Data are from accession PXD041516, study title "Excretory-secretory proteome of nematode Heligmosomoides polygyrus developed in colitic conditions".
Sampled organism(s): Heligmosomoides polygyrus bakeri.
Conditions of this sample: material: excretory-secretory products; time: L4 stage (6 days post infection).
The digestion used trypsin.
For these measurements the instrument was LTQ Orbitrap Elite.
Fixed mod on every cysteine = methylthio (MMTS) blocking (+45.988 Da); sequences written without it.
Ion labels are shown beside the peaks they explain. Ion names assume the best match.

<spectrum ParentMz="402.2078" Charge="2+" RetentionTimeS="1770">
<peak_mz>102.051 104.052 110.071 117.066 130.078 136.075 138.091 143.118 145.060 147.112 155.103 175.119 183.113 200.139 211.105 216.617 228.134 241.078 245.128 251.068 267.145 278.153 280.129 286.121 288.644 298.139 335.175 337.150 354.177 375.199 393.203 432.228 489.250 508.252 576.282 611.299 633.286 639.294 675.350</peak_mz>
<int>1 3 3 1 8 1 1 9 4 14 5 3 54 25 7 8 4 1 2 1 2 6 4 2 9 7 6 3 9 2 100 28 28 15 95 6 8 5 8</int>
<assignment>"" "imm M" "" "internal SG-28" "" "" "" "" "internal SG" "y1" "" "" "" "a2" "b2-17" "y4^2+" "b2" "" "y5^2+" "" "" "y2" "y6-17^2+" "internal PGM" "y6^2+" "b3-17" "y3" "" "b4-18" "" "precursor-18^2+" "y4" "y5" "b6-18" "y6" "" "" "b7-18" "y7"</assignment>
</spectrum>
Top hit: QVSGPGMK (prob. 0.99)
Monoisotopic mass: 802.4007 Da
Precursor mass error: +0.4 ppm
Share of listed intensity explained: 78%
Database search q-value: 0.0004
Residues the ladder does not order: none